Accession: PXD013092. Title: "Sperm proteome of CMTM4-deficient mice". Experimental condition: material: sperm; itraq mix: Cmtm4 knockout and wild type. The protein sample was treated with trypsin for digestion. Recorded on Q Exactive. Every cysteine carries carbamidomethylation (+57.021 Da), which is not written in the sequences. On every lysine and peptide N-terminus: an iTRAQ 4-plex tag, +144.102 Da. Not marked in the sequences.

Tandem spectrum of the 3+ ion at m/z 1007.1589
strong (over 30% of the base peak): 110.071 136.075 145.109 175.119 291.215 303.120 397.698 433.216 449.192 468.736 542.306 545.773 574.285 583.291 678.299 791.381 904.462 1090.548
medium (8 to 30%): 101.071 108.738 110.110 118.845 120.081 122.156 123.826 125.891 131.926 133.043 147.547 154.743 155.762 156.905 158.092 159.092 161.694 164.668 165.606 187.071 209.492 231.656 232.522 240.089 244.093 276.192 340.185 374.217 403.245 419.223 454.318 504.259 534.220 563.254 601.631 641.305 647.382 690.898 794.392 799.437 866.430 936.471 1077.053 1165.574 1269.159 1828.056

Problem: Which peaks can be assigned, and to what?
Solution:
- y1, 175.119
- y4, 449.192
- y6, 678.299
- y7, 791.381
- y8, 904.462
- y9, 1090.548
- y9++, 545.773
- b3, 374.217
- b5, 542.306
- b6++, 340.185
- b7, 794.392
- b7++, 397.698
- b8++, 433.216
- b9, 936.471
- b9++, 468.736
- b10++, 504.259
- b12, 1165.574
- b12++, 583.291
- y1-NH3, 158.092
- b12-H2O++, 574.285
- internal-DA, 187.071
- internal-PAHDAA, 563.254
- Imm-Q, 101.071
- Imm-H, 110.071
- Imm-C(cam), 133.043
- Imm-Y, 136.075
- Imm-W, 159.092
- intact tag, 145.109

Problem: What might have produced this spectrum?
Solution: GATPAHDAAATGYLSCLQWLLTQGGCR
Estimated confidence: 99%